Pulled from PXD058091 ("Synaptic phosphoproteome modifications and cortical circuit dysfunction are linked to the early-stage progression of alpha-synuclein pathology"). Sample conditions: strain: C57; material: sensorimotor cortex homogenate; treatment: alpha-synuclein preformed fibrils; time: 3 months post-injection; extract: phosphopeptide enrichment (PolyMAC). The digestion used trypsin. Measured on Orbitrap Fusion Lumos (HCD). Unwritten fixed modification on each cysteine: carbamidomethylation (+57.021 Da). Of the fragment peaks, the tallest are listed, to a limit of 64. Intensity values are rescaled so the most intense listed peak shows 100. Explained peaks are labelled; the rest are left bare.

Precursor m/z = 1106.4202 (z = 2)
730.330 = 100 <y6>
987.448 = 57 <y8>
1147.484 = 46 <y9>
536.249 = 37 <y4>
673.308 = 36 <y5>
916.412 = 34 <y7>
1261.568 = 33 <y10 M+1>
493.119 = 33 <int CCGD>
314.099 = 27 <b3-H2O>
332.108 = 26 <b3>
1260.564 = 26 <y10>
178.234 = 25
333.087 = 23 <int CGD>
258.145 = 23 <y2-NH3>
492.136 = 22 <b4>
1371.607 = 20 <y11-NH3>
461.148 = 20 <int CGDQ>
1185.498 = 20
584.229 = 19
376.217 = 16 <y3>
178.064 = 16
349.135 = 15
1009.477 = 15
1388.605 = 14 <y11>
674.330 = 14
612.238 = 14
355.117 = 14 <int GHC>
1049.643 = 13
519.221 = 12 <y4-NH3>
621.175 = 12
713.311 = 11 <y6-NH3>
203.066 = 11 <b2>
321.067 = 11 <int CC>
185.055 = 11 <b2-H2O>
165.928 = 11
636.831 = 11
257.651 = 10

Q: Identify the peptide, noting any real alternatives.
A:
1) DSECCGDQLCAWGHCTQK | 99%

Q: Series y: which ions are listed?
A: y3, y4, y5, y6, y7, y8, y9, y10 and y11.

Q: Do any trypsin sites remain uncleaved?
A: No.

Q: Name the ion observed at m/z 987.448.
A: The signal at m/z 987.448 is annotated y8: the last 8 residues (AWGHCTQK), charge 1+.

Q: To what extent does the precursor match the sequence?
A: The calculated m/z is 1106.4192, so the error is +0.9 ppm.